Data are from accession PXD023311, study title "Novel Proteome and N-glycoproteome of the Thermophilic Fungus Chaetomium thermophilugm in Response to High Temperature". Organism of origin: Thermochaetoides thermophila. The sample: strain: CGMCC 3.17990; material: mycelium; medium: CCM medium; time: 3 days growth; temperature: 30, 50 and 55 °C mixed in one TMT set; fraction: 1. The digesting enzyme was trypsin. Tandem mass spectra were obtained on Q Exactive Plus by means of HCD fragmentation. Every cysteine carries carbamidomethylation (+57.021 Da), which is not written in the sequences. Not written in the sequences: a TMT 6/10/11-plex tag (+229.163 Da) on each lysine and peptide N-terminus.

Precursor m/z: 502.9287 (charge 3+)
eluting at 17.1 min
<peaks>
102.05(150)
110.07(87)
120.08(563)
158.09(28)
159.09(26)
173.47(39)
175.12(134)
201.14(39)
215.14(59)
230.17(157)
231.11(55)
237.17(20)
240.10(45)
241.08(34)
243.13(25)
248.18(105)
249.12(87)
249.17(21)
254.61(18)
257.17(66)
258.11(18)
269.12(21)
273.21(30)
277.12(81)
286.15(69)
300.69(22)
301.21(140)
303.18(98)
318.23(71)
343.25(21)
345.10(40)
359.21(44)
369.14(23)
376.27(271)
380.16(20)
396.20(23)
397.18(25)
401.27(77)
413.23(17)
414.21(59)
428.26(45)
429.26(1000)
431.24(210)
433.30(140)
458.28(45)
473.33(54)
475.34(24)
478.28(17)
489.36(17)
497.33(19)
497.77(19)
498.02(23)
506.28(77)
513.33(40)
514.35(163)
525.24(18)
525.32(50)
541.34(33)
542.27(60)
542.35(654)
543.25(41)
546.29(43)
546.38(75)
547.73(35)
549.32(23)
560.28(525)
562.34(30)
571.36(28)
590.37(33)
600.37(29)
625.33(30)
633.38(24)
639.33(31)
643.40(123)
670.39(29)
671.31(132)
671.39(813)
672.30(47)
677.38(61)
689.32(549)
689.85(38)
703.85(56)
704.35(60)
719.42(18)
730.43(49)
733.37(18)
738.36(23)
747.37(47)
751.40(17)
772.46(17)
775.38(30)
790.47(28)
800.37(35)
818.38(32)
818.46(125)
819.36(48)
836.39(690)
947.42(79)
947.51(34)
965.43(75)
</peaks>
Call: AQLEFEEQQR
How sure: 0.99
Also possible: none
Mods: only the fixed ones
Monoisotopic mass: 1505.7677 Da
Bond coverage: 9 of 9
From protein: Uncharacterized protein (CTHT_0011900, G0S106)
Residues: 345-354
Species: Chaetomium thermophilum
Order taken from the database: none
Labelled peaks: 102.05 = E immonium; 120.08 = F immonium; 158.09 = y1-17; 175.12 = y1; 215.14 = int(LE-28); 230.17 = tag ion; 240.10 = int(EQ-18); 243.13 = int(LE); 249.12 = int(EF-28); 258.11 = int(EQ); 273.21 = a1; 277.12 = int(EF); 286.15 = y2-17; 301.21 = b1; 303.18 = y2; 401.27 = a2; 413.23 = y3-18; 414.21 = y3-17; 429.26 = b2; 431.24 = y3; 514.35 = a3; 525.32 = b3-17; 542.27 = y4-18; 542.35 = b3; 543.25 = y4-17; 560.28 = y4; 643.40 = a4; 671.31 = y5-18; 671.39 = b4; 689.32 = y5; 790.47 = a5; 818.38 = y6-18; 818.46 = b5; 819.36 = y6-17; 836.39 = y6; 947.42 = y7-18; 947.51 = b6; 965.43 = y7